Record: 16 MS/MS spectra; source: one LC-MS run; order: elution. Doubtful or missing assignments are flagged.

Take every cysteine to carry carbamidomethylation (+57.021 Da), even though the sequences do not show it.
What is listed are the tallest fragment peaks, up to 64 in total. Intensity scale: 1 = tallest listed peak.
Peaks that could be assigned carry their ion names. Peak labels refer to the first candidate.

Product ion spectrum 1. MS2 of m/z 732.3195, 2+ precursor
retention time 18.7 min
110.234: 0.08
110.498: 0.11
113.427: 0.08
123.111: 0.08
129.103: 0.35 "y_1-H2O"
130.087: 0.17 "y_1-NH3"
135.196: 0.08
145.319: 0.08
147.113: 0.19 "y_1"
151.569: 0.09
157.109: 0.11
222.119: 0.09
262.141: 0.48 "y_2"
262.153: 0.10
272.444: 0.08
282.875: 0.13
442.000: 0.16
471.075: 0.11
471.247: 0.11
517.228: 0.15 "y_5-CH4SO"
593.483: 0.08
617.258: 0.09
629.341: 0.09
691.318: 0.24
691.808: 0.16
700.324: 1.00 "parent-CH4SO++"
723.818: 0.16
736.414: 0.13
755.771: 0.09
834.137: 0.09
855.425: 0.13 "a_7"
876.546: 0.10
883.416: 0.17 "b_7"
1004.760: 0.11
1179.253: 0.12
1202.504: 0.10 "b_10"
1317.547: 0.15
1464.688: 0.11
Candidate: RPIEEEEGM[Oxidation]DDK
Confidence in the match: probable, 90%

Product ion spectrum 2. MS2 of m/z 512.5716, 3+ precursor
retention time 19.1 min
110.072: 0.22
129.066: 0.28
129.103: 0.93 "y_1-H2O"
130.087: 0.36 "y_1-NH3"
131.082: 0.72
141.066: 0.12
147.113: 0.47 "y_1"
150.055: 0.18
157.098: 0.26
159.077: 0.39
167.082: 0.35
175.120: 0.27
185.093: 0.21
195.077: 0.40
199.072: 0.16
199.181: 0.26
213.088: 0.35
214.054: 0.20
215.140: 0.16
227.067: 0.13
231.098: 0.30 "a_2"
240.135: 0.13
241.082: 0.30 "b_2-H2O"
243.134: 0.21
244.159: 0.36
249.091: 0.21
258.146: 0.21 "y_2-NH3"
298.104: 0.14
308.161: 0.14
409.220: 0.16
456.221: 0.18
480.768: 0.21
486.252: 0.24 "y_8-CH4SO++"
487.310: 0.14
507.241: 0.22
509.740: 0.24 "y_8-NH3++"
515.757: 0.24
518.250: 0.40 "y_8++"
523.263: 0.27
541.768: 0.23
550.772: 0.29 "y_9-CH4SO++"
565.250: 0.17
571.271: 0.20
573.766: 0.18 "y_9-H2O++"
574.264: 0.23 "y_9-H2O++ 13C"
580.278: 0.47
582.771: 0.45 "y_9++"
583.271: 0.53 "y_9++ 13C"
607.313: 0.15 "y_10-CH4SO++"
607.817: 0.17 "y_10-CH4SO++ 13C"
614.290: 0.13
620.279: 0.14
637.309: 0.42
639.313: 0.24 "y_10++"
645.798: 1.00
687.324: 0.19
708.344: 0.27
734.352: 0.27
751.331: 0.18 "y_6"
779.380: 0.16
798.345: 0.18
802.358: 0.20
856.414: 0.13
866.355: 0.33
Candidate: EELEQREAEM[Oxidation]QK
Confidence in the match: probable, 90%

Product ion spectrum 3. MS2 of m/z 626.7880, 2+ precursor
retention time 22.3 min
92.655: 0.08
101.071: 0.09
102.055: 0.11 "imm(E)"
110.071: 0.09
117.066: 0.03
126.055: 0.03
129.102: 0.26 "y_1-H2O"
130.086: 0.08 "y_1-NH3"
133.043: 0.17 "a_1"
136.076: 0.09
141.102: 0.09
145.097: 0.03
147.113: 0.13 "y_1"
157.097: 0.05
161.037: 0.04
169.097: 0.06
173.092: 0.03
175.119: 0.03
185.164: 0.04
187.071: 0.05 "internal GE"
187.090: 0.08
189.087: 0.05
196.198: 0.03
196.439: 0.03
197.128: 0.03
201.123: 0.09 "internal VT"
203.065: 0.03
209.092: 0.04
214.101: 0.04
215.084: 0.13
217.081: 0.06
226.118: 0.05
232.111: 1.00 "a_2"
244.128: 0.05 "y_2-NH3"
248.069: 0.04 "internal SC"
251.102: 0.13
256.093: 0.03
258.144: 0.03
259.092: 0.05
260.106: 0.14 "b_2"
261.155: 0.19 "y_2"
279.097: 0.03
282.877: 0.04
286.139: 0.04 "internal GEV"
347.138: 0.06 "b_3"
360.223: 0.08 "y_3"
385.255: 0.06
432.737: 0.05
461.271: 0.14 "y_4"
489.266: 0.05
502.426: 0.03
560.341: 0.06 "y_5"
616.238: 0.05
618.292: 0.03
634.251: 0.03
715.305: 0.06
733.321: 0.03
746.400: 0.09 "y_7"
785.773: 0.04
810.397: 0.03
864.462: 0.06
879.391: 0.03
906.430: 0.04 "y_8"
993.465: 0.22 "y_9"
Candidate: CVSCGEVTVNK
Confidence in the match: secure, 99%

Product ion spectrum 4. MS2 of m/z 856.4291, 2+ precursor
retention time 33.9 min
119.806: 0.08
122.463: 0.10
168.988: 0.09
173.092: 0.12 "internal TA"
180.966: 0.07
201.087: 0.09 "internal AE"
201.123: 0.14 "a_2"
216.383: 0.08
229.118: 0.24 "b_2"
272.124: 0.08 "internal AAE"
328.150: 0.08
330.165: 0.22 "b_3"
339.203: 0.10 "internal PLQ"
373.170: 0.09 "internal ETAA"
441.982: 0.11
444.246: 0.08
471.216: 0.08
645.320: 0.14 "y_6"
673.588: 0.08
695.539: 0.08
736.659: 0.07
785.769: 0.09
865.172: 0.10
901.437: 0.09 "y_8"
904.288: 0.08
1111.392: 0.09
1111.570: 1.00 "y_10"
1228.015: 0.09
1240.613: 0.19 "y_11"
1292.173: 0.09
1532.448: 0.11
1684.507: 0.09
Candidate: VETAAEPLQQNTDAPK
Confidence in the match: probable, 90%

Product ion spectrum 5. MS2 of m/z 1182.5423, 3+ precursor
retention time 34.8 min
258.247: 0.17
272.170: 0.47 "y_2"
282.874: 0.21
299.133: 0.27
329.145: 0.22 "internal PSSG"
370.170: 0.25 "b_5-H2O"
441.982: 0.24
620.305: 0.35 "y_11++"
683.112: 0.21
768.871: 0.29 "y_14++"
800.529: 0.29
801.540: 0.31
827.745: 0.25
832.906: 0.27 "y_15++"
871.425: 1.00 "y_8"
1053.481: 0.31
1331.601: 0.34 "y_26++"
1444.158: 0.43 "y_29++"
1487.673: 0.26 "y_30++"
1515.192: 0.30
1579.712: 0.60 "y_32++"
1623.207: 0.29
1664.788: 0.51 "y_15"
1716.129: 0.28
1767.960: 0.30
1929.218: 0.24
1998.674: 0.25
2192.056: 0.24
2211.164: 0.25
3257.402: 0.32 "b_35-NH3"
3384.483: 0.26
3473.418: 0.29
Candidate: ASAASPSSGPAPAGAASNQDADQPAEPRDPASSQEPR
Confidence in the match: probable, 90%

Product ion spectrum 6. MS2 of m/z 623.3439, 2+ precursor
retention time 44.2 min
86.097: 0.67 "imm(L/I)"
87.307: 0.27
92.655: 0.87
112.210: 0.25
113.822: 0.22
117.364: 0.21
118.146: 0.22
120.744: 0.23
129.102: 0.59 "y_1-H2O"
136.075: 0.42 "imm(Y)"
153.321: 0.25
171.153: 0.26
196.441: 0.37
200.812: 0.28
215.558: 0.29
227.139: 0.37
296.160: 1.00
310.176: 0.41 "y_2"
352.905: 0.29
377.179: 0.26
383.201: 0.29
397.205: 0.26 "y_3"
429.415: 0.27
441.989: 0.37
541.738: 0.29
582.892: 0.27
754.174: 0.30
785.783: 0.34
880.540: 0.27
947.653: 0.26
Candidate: KKFSTGSLSYK
Confidence in the match: uncertain, 60%
Competing matches: other (uncertain, 40%)

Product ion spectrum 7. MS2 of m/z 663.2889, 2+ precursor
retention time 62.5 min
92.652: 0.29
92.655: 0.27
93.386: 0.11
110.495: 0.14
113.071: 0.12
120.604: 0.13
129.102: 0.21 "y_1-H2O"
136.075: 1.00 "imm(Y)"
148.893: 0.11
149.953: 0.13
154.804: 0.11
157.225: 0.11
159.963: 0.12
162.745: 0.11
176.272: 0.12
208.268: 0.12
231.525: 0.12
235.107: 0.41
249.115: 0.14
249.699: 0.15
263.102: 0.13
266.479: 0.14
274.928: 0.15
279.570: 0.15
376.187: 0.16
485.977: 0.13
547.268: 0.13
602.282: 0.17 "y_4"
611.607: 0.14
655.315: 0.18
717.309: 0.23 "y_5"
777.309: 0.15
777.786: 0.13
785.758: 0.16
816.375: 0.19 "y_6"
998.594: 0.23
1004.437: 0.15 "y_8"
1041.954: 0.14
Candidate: ASYGMVDYYEK
Confidence in the match: probable, 90%

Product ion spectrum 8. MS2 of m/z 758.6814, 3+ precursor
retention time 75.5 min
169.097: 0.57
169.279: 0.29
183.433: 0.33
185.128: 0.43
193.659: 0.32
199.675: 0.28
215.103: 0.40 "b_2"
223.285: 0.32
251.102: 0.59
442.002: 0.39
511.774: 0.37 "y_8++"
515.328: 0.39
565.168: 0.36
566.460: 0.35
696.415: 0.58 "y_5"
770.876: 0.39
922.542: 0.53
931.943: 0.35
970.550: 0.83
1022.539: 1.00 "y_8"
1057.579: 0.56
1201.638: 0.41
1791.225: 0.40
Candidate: VDYNDQSSVDEPNDFRFVK
Confidence in the match: uncertain, 60%
Competing matches: other (uncertain, 40%)

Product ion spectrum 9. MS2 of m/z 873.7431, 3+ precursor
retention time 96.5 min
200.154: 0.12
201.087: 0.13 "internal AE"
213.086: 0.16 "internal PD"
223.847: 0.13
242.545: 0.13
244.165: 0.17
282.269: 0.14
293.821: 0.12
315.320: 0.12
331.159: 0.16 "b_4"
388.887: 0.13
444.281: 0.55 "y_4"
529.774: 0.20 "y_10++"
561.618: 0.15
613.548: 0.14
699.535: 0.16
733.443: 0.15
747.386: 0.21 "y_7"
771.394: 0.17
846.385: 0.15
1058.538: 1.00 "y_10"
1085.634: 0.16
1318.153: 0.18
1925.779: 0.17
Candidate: TSAAEEDLSEQSAELPDVESSPLSK
Confidence in the match: uncertain, 60%
Competing matches: other (uncertain, 40%)

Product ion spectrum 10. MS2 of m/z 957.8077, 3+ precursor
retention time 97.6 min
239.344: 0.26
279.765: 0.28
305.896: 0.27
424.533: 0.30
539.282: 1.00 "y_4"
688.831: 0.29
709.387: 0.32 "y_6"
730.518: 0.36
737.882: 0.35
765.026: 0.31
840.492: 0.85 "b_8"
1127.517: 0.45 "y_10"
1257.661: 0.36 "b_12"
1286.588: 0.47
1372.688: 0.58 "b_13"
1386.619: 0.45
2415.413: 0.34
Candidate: ALERGSLLGCSIDITSASDSEAVTYQK
Confidence in the match: probable, 90%

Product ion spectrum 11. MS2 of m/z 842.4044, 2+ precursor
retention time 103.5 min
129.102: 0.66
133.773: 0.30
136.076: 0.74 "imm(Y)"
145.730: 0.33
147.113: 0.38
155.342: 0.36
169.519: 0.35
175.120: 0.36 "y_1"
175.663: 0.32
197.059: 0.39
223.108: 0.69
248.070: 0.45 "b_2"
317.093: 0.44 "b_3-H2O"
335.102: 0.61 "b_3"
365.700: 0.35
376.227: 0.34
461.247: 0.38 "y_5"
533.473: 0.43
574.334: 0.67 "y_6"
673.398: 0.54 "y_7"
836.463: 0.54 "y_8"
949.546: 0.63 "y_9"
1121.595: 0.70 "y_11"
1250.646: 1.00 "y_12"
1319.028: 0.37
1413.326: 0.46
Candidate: CSSVEGDLYVLTGAGR
Confidence in the match: secure, 99%

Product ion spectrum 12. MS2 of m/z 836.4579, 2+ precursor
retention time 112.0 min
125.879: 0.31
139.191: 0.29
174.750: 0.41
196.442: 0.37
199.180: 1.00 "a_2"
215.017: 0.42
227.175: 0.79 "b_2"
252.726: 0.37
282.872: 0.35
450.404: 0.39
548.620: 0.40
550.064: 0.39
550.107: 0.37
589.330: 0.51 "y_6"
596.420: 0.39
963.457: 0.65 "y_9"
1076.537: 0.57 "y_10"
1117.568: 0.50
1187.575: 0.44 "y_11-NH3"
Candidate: LLLQQLNEMTQAAAK
Confidence in the match: probable, 90%

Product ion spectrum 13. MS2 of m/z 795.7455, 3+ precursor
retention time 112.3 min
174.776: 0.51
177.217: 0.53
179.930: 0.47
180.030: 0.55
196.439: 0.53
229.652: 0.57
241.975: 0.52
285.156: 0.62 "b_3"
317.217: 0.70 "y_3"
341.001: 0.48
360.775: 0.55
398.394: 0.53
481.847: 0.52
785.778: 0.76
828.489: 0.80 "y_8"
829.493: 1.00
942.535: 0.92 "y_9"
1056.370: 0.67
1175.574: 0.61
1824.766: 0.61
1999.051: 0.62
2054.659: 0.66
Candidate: NGLLTEHYICEINGQNVIGLK
Confidence in the match: uncertain, 60%
Competing matches: other (uncertain, 40%)

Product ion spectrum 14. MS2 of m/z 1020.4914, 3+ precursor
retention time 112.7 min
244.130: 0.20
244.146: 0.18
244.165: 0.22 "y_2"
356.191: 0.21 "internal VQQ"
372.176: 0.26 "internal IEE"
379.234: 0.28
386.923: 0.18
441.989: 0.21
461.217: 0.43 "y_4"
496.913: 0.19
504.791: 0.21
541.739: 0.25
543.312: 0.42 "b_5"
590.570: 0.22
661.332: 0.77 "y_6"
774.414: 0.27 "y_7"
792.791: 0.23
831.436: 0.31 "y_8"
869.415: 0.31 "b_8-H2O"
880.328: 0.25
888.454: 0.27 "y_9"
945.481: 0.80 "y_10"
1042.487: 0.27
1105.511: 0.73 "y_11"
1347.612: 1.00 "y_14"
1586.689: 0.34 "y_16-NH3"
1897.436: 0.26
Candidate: IVTTQPCSVIEEVQQGGQCGGGLSLCGPK
Confidence in the match: probable, 90%

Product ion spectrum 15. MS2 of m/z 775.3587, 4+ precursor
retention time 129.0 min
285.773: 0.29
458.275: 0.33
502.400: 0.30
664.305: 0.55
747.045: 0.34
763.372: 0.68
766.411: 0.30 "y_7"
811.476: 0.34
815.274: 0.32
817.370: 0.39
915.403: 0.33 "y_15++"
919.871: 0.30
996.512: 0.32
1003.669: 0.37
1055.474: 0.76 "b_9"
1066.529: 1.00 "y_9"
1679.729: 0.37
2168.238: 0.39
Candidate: GDSSIRYFEITDECPYVHYLNTFGSK
Confidence in the match: uncertain, 60%
Competing matches: other (uncertain, 40%)

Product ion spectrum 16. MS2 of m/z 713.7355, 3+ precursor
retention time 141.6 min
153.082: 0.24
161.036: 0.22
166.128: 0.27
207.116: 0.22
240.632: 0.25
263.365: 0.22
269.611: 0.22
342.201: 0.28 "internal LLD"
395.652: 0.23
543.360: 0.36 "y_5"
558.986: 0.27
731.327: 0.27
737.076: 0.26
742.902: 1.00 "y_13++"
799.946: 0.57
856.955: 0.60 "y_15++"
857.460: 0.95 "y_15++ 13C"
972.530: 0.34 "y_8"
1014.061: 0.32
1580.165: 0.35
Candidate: ISLLDIPSATRWQDVVLGR
Confidence in the match: uncertain, 60%
Competing matches: other (uncertain, 40%)

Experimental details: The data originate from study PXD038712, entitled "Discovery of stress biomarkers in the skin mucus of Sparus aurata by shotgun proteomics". Sample source (organism): Sparus aurata. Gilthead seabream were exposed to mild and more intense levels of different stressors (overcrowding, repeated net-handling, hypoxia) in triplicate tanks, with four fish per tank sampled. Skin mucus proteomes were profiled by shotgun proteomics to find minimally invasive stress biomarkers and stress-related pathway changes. Experimental condition: material: skin mucus; treatment: hypoxia. The enzyme used for digestion was trypsin. Mass spectrometer: Q Exactive.